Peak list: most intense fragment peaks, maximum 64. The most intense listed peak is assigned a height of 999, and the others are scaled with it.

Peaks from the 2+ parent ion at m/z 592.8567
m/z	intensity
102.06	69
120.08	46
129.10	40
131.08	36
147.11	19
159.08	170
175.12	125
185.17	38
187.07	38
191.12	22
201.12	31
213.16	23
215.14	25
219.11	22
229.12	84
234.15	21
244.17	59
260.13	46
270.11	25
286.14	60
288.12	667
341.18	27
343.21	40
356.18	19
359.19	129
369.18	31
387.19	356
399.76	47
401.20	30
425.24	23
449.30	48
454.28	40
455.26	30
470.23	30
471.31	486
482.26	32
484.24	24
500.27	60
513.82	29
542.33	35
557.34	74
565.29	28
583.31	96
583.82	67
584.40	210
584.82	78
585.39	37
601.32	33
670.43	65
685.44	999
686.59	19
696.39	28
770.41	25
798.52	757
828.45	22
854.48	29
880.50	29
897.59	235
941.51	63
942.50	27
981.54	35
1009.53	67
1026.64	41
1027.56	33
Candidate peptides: not identified
Measured neutral mass: 1183.699 Da

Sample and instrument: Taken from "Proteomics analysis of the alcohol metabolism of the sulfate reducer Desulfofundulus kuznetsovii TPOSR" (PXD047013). Biological source: Desulfofundulus sp. TPOSR. Sample details: strain: TPOSR (DSM 110707); genome: GCF_011393055.1; material: cells; treatment: lactate (20 mM) as electron donor; time: mid-exponential phase. Proteolytic enzyme: trypsin. Spectra were acquired by HCD fragmentation; the instrument was Orbitrap Exploris 480.